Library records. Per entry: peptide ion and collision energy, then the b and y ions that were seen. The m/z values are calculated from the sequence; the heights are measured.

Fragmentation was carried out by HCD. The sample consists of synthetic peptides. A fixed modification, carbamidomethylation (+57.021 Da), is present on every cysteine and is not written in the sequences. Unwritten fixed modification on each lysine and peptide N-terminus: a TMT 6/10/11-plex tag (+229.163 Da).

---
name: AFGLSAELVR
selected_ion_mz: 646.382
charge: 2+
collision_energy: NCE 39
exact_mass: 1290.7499
mz: [175.1190,274.1874,301.2073,387.2714,448.2757,505.2972,516.3140,587.3511,618.3813,674.3832,705.4133,776.4504,787.4672,844.4887,905.4930,991.5571,1018.5771,1117.6455]
intensity: [1.00,0.08,0.51,0.38,0.20,0.22,0.03,0.06,0.24,0.11,0.28,0.24,0.04,0.19,0.65,0.27,0.21,0.12]
assignment: ["y1","y2","b1","y3","b2","b3","y4","y5","b4","y6","b5","b6","y7","y8","b7","y9","b8","b9"]

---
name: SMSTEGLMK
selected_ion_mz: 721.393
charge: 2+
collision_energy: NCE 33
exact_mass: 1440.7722
mz: [317.2022,376.2757,448.2427,507.3162,535.2748,677.4218,765.3651,806.4644,822.3865,907.5120,935.4705,994.5441,1066.5110,1125.5845]
intensity: [0.59,1.00,0.22,0.41,0.17,0.93,0.46,0.15,0.46,0.38,0.64,0.46,0.54,0.22]
assignment: ["b1","y1","b2","y2","b3","y4","b5","y5","b6","y6","b7","y7","b8","y8"]

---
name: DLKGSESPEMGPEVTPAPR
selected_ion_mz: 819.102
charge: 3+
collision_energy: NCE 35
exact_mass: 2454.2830
mz: [175.1190,272.1717,345.1971,408.2732,433.7402,436.7839,440.2616,458.2812,480.2999,541.3093,544.8212,588.3373,636.8636,640.3777,640.8188,701.3849,766.9052,769.4203,795.4159,815.5391,866.4730,908.4636,923.4945,957.9978,959.5926,999.5118,1008.5216,1054.5350,1056.0538,1057.0480,1088.6353,1141.0929,1175.6672,1183.5776,1280.6304,1367.6624,1401.7626,1640.7584]
intensity: [0.16,0.16,0.46,0.14,0.03,0.11,0.43,0.14,0.19,0.24,0.81,0.76,0.11,0.32,0.05,1.00,0.32,0.08,0.51,0.08,0.32,0.32,0.57,0.08,0.03,0.11,0.05,0.41,0.16,0.08,0.11,0.11,0.11,0.08,0.32,0.14,0.08,0.08]
assignment: ["y1","y2","b1","b3²⁺","y8²⁺","b4²⁺","y4","b2","b5²⁺","y5","b6²⁺","b7²⁺","b8²⁺","y6","y12²⁺","b9²⁺","b10²⁺","y7","b11²⁺","b3","y8","b13²⁺","y9","b14²⁺","b5","y17²⁺","b15²⁺","y10","y18²⁺","b16²⁺","b6","b18²⁺","b7","y11","y12","y13","b9","y16"]

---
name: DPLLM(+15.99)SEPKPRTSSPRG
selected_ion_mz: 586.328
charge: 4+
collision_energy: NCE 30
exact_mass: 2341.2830
mz: [345.1971,429.2330,437.9280,442.2499,480.9422,503.2572,509.9529,555.3340,558.9647,580.3357,604.3049,656.3884,666.7050,668.4180,720.9097,756.4243,764.4257,837.9434]
intensity: [0.39,0.06,1.00,0.15,0.06,0.03,0.09,0.45,0.03,0.03,0.03,0.33,0.15,0.21,0.03,0.06,0.15,0.03]
assignment: ["b1","y8²⁺","y10³⁺","b2","y11³⁺","y5","y12³⁺","b3","y13³⁺","b11³⁺","y6","y10²⁺","y16³⁺","b4","y11²⁺","b16³⁺","y12²⁺","y13²⁺"]

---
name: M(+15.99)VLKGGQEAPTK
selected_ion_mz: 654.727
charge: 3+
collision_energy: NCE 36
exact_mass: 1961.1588
mz: [287.6917,323.2103,376.2757,377.2056,473.8116,476.2740,477.3234,502.3224,530.8331,574.3762,589.3581,594.8624,645.4133,659.3837,687.4113,694.9022,743.4286,743.9533,774.4559,793.4875,902.5145,959.5359,1016.5574,1388.7972,1585.9678,1586.8976]
intensity: [0.09,0.01,0.27,0.13,0.05,0.04,0.10,0.03,0.02,1.00,0.04,0.08,0.49,0.29,0.20,0.22,0.03,0.29,0.18,0.34,0.26,0.10,0.23,0.03,0.08,0.07]
assignment: ["y3²⁺","y4²⁺","y1","b1","b4²⁺","b2","y2","b5²⁺","b6²⁺","y3","b3","b7²⁺","y4","b8²⁺","y9²⁺","b9²⁺","b10²⁺","y10²⁺","y5","y11²⁺","y6","y7","y8","b9","y11","b11"]

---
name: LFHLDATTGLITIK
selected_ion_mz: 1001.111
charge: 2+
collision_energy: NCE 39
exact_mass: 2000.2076
mz: [343.2543,376.2757,489.3598,490.3227,590.4075,593.3269,627.3816,703.4915,740.4656,855.4926,873.5970,926.5297,974.6448,1075.6924,1146.7295,1185.6465,1261.7565,1298.7306]
intensity: [0.83,1.00,0.27,0.61,0.59,0.14,0.64,0.21,0.25,0.63,0.17,0.13,0.13,0.12,0.22,0.14,0.21,0.20]
assignment: ["b1","y1","y2","b2","y3","b9²⁺","b3","y4","b4","b5","y6","b6","y7","y8","y9","b9","y10","b10"]

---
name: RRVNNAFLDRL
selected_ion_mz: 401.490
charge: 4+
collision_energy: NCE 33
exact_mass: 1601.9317
mz: [132.1019,181.4623,202.1186,252.4994,258.6606,271.6898,288.2030,290.5138,314.1928,321.2241,332.1949,363.2156,378.2455,400.9103,403.2299,435.2670,439.2526,470.7856,516.3140,544.3198,600.8618,658.3752,663.3824,734.4196,869.5267]
intensity: [0.03,0.03,0.01,0.08,0.02,0.02,0.33,0.56,0.33,0.01,0.02,0.09,0.12,0.03,1.00,1.00,0.10,0.54,0.91,0.26,0.02,0.02,0.32,0.04,0.01]
assignment: ["y1","b2³⁺","y3²⁺","b4³⁺","y4²⁺","b2²⁺","y2","b5³⁺","b6³⁺","b3²⁺","y5²⁺","b7³⁺","b4²⁺","b8³⁺","y3","b5²⁺","b9³⁺","b6²⁺","y4","b7²⁺","b8²⁺","b9²⁺","y5","y6","b5"]

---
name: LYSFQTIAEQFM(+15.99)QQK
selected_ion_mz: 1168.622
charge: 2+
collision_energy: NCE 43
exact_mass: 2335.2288
mz: [343.2543,376.2757,504.3343,506.3176,593.3496,632.3929,740.4180,868.4766,926.4967,969.5243,1082.6084,1153.6455,1282.6881,1410.7467]
intensity: [1.00,0.46,0.24,0.56,0.55,0.17,0.27,0.37,0.03,0.27,0.09,0.09,0.04,0.03]
assignment: ["b1","y1","y2","b2","b3","y3","b4","b5","y5","b6","b7","b8","b9","b10"]

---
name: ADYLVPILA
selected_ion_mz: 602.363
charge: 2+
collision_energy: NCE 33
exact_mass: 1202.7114
mz: [203.1390,413.2758,416.2343,579.2976,692.3817,791.4501,888.5028,1001.5869]
intensity: [0.20,0.18,0.06,0.12,0.54,1.00,0.04,0.17]
assignment: ["y2","y4","b2","b3","b4","b5","b6","b7"]

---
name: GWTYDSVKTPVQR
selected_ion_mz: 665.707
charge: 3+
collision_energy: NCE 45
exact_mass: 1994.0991
mz: [175.1190,287.1917,303.1775,402.2459,473.2710,479.3058,499.2987,528.8400,572.3560,574.3187,600.3464,698.3873,711.4011,737.3820,748.9111,852.4089,911.0010,939.4410,957.6043,1038.5094,1143.7047,1258.7317,1421.7950,1522.8427]
intensity: [1.00,0.67,0.15,0.06,0.52,0.03,0.56,0.02,0.16,0.64,0.17,0.19,0.05,0.19,0.05,0.81,0.02,0.41,0.07,0.16,0.09,0.06,0.05,0.02]
assignment: ["y1","b1","y2","y3","b2","y6²⁺","y4","y7²⁺","y8²⁺","b3","y5","b8²⁺","y10²⁺","b4","b9²⁺","b5","b12²⁺","b6","y6","b7","y8","y9","y10","y11"]

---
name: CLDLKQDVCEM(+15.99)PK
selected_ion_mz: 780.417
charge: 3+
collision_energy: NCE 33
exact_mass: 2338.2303
mz: [376.2757,390.2009,473.3285,503.2849,544.8306,608.8599,618.3119,620.3639,666.3733,715.9075,731.3959,749.4065,795.9229,804.9281,860.4442,861.4702,909.4371,918.9836,933.9619,975.5256,1008.5056,1123.5325,1331.7394]
intensity: [0.10,0.14,0.43,0.05,0.13,0.09,0.38,0.04,1.00,0.17,0.05,0.03,0.12,0.02,0.21,0.13,0.04,0.02,0.05,0.02,0.05,0.01,0.02]
assignment: ["y1","b1","y2","b2","b5²⁺","b6²⁺","b3","y3","b7²⁺","b8²⁺","b4","y4","b9²⁺","y9²⁺","b10²⁺","y10²⁺","y5","y11²⁺","b11²⁺","y12²⁺","y6","y7","b7"]